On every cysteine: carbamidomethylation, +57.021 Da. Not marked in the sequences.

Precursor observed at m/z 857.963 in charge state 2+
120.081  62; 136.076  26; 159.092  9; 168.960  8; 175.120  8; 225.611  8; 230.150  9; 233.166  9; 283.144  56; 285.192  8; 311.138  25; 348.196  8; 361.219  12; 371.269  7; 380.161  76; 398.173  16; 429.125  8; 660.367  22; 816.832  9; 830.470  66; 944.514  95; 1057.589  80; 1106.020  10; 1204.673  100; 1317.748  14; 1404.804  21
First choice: FYSIFLNGLAEVVSR [99%]
Modifications: none
Explained intensity: 85%
Backbone bonds with an ion: 9 of 14
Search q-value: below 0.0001
Order not shown by the fragments: F1-Y2, G8-L9, A10-V12, V13-S14
Marked peaks:
120.081  62 "imm F"; 136.076  26 "imm Y"; 159.092  9 "unknown"; 168.960  8 "unknown"; 175.120  8 "y1"; 225.611  8 "unknown"; 230.150  9 "unknown"; 233.166  9 "unknown"; 283.144  56 "a2"; 285.192  8 "unknown"; 311.138  25 "b2"; 348.196  8 "unknown"; 361.219  12 "y3"; 371.269  7 "unknown"; 380.161  76 "b3-H2O"; 398.173  16 "b3"; 429.125  8 "unknown"; 660.367  22 "y6"; 816.832  9 "unknown"; 830.470  66 "y8"; 944.514  95 "y9"; 1057.589  80 "y10"; 1106.020  10 "unknown"; 1204.673  100 "y11"; 1317.748  14 "y12"; 1404.804  21 "unknown"

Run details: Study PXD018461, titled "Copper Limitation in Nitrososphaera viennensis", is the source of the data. The sample was obtained from Nitrososphaera viennensis EN76. Recorded for this sample: strain: EN76; material: cells; treatment: copper limitation (TETA chelator); time: 13 days; extract: TRIzol protein extract. Digestion of the proteins employed trypsin. Note that the instrument was Q Exactive Plus. Note that fragments of known charge are reported as if singly charged.